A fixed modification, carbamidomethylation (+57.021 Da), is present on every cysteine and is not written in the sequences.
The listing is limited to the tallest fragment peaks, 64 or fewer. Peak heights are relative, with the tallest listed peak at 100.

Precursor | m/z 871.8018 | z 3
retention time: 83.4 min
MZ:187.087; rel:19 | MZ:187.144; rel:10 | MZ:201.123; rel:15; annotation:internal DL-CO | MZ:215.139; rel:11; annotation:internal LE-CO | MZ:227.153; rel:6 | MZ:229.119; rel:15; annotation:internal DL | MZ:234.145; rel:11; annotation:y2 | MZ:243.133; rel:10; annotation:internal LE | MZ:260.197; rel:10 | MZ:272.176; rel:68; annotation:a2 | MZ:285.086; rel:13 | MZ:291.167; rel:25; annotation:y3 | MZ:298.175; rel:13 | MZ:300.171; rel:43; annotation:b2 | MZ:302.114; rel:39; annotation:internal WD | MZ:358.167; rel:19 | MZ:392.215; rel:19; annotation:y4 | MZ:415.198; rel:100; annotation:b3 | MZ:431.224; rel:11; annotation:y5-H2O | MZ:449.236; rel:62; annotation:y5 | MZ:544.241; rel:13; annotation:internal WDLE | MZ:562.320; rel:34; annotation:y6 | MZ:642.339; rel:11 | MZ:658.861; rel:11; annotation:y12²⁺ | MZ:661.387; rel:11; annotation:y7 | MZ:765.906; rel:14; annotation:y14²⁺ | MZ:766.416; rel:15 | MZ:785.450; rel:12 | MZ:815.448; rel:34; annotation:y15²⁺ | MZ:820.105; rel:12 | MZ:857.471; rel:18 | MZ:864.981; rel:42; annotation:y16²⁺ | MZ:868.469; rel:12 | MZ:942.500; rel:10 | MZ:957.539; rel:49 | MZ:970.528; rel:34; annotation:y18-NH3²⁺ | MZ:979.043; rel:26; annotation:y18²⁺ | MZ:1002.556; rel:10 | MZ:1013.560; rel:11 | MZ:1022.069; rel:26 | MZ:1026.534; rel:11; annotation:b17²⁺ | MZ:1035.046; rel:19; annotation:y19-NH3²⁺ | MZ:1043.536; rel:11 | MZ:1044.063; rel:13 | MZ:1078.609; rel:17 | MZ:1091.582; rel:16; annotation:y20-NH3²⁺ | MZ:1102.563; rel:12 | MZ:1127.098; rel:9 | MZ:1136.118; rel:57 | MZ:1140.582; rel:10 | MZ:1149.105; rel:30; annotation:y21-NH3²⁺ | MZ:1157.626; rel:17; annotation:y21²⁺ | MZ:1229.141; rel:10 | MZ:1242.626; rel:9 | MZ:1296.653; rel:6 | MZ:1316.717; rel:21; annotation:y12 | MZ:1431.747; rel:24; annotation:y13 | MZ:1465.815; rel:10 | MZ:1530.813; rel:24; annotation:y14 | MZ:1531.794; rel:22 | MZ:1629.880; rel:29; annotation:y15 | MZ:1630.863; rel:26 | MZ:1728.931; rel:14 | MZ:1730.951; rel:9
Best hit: IWDLEGK[Carbamyl]VVVDELRQEVIGTGSK 85%
PTMs: carbamylation on K7
Molecular formula: C115H189N31O38
Theoretical neutral mass: 2612.3810 Da
Matched intensity: 62%
Bond coverage: 14 of 22
Source protein: Small ribosomal subunit protein RACK1 (DPMN_025472, A0A9D4LPD0)
Position in protein: 254-276
Species: Dreissena polymorpha
Measured neutral mass: 2612.384 Da
Stretches of unproven order: I1-W2, L4-E5, G6-K7, E12-E16, S22-K23

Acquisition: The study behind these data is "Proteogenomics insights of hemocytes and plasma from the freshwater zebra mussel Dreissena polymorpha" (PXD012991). The sample derives from Dreissena polymorpha. Digest: trypsin. Instrument used: Q Exactive.